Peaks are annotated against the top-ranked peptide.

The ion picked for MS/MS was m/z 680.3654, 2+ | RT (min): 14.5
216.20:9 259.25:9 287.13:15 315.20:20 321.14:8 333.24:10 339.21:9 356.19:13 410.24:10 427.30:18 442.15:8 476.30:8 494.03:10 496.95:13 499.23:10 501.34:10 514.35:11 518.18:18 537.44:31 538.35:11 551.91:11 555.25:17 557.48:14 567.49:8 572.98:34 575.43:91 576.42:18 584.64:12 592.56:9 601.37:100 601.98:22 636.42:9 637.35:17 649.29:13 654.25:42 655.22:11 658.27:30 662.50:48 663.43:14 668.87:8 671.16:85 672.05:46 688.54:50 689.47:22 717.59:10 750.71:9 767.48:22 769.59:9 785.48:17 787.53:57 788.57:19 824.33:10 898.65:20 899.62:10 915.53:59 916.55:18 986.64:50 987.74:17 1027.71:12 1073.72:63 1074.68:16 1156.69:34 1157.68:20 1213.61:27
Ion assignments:
y3 +EGK 333.24
y4 +K[Carbamidomethyl] 518.18
y5 +G 575.43
y6 +L 688.54
y7 +V 787.53
y8 +Q 915.53
y9 +A 986.64
y9^2+ 494.03
y10 +S 1073.72
y10^2+ 537.44
y11^2+ +A 572.98
y12^2+ +G 601.37
b3 +SAG 216.20
b4 +A 287.13
b9 785.48
b11 +GK[Carbamidomethyl] 1027.71
b12 +E 1156.69
b13 +G 1213.61
y3-18 315.20
y4-17 501.34
y7-18 769.59
y8-17 898.65
b5-18 356.19
b6-18 427.30
b7-18 555.25
b9-18 767.48
a4 259.25
p-18^2+ 671.16
y5 13C 576.42
y6 13C 689.47
y7 13C 788.57
y8-17 13C 899.62
y8 13C 916.55
y9 13C 987.74
y10 13C 1074.68
b12 13C 1157.68
Candidate peptides:
* SAGASAQVLGK[Carbamidomethyl]EGK: 75%

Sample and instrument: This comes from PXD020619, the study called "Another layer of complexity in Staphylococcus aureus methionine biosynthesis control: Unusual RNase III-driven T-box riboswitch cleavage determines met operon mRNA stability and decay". The sample derives from Staphylococcus aureus subsp. aureus str. Newman. Sample details: strain: Newman; material: cells; medium: chemically defined medium without methionine; treatment: methionine addition after methionine deprivation; dose: 10 mM methionine; time: 60 min after methionine addition; method: Orbitrap Elite, label-free. Digestion was done with trypsin. Fragmentation mode: CID. Fragment masses are of low resolution, good to about 0.5 m/z.